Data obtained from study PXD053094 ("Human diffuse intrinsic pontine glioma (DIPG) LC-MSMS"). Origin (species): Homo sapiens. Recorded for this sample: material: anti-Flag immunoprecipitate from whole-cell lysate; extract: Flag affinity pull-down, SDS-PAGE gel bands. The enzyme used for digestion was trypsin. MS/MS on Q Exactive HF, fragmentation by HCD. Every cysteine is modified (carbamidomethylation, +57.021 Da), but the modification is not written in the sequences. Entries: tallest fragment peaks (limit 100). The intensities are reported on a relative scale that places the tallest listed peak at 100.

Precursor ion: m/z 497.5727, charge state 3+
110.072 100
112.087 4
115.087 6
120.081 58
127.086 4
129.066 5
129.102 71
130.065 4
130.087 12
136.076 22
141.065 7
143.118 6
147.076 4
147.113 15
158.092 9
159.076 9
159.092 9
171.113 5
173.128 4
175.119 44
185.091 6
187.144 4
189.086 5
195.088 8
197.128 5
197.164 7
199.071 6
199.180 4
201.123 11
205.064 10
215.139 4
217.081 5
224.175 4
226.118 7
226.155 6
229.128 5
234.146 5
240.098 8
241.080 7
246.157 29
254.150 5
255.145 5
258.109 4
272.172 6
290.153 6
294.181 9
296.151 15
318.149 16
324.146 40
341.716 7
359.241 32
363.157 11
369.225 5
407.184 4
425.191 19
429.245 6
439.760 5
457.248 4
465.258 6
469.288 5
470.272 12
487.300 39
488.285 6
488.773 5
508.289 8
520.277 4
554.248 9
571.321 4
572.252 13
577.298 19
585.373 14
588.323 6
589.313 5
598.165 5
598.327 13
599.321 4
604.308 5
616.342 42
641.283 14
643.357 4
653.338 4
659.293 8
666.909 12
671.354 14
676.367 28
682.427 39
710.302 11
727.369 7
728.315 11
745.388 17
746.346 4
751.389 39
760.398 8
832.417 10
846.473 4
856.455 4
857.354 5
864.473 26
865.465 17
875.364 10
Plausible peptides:
1. HWTFSSEEQLAR, probability 99%
Bonds covered: 9 of 11; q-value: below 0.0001
Annotation: immonium H at 110.072, immonium R-NH3 at 112.087, immonium F at 120.081, y1-NH3 at 158.092, immonium W at 159.092, y1 at 175.119, internal SE-CO at 189.086, internal SE-H2O at 199.071, internal SE at 217.081, y2-NH3 at 229.128, internal EQ-H2O at 240.098, y2 at 246.157, internal EQ at 258.109, a2 at 296.151, b2 at 324.146, y3 at 359.241, b3-H2O at 407.184, b3 at 425.191, y4-H2O at 469.288, y4-NH3 at 470.272, y4 at 487.300, b4-H2O at 554.248, y5-H2O at 598.327, y5-NH3 at 599.321, y5 at 616.342, b5-H2O at 641.283, b5 at 659.293, y6-H2O at 727.369, b6-H2O at 728.315, y6 at 745.388, y7 at 832.417, b7-H2O at 857.354, b7 at 875.364